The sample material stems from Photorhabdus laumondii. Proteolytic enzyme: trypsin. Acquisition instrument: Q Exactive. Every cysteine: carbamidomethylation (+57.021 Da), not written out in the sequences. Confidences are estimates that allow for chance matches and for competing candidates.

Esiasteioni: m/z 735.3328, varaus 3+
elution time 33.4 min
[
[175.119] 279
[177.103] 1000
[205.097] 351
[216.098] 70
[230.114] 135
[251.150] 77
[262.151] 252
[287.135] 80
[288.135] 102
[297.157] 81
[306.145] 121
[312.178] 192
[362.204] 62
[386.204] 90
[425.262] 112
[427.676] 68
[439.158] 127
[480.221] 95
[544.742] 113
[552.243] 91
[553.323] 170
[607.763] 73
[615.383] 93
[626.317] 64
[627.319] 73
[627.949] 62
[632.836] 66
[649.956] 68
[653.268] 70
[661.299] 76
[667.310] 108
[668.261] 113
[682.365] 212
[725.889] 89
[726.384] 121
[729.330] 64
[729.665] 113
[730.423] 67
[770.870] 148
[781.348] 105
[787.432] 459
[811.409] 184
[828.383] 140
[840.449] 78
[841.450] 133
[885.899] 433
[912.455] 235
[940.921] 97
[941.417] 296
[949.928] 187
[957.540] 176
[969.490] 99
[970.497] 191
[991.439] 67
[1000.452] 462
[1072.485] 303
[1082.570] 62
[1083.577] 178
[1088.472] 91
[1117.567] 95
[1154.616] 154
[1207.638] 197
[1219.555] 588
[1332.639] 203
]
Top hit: GFTQDDAHIFCTEEQIHR, probability 0.99
Calculated monoisotopic mass: 2202.9753 Da
Error: +0.6 ppm
Share of listed intensity explained: 62%
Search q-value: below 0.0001
Source protein: Threonine--tRNA ligase (thrS, Q7N3P6)
Residues: 378-395
Species: Photorhabdus laumondii
Precursor neutral mass: 2202.977 Da
Order taken from the database: G1-F2, A7-H8
Ions assigned: 175.119 -> y1 | 312.178 -> y2 | 425.262 -> y3 | 553.323 -> y4 | 682.365 -> y5 | 811.409 -> y6 | 912.455 -> y7 | 1072.485 -> y8 | 1219.555 -> y9 | 1332.639 -> y10 | 770.870 -> y12++ | 828.383 -> y13++ | 885.899 -> y14++ | 949.928 -> y15++ | 1000.452 -> y16++ | 667.310 -> y16+++ | 205.097 -> b2 | 306.145 -> b3 | 940.921 -> y15-H2O++ | 941.417 -> y15-NH3++ | 991.439 -> y16-H2O++ | 288.135 -> b3-H2O | 427.676 -> b8-H2O++ | 177.103 -> a2 | 729.330 -> parent-H2O+++ | 729.665 -> parent-NH3+++ | 230.114 -> internal TQ | 251.150 -> internal HI | 439.158 -> internal DDAH
Another precursor seems to contribute: VSQALETLTYTNK, 2+, precursor 734.39. Ions: 362.204 -> y3 | 386.204 -> b4 | 626.317 -> y5 | 840.449 -> y7 | 969.490 -> y8 | 1082.570 -> y9 | 1207.638 -> b11